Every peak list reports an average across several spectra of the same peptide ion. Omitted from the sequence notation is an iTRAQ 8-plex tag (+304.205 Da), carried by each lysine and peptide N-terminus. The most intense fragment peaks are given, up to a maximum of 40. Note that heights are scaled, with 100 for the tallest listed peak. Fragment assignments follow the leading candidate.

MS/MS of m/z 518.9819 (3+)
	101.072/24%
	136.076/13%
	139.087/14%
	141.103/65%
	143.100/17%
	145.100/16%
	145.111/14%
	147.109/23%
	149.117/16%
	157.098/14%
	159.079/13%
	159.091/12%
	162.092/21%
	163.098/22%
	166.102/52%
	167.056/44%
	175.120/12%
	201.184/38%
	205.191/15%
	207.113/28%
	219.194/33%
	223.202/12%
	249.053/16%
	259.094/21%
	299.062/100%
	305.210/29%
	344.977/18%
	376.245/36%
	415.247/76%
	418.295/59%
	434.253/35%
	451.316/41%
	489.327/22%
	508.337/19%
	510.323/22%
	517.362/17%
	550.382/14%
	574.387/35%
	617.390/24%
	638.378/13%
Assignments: 451.316: y1 +K | 508.337: y2 +G | 418.295: b1 +L | 517.362: b2 +V | 574.387: b3 +G | 305.210: cleaved tag
Ranking:
1. LVGVTGTN[Deamidated]GK (prob. 0.99)
Theoretical neutral mass: 1553.9238 Da | Bonds covered: 5 of 9 | Residues the ladder does not order: V4-N8

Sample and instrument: Sample source (organism): Escherichia coli. How were the ions fragmented? By HCD.